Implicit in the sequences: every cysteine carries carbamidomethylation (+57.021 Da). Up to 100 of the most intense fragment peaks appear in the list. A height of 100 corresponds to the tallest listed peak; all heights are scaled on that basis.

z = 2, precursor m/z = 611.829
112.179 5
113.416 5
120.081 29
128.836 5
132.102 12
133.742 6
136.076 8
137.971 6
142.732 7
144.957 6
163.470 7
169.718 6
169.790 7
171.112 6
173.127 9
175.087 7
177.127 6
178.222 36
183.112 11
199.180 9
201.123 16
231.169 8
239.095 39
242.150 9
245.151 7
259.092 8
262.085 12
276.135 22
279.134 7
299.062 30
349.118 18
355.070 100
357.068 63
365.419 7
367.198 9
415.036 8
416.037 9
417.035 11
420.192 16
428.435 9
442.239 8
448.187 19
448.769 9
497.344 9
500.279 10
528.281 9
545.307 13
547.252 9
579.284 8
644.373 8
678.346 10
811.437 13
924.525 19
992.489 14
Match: GLFQVVSGGM[+15.9949]VL
Probability correct: 75%
Alternative assignments: none
Fragment matches: immonium F 120.081; y1 132.102; b2 171.112; y2 231.169; b5-NH3 528.281; b5 545.307; y6 579.284; b6 644.373; y7 678.346; b10 992.489

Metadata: The analysed material came from Homo sapiens. The protein sample was treated with trypsin for digestion. Tandem mass spectra were obtained on Orbitrap Fusion Lumos by means of HCD fragmentation.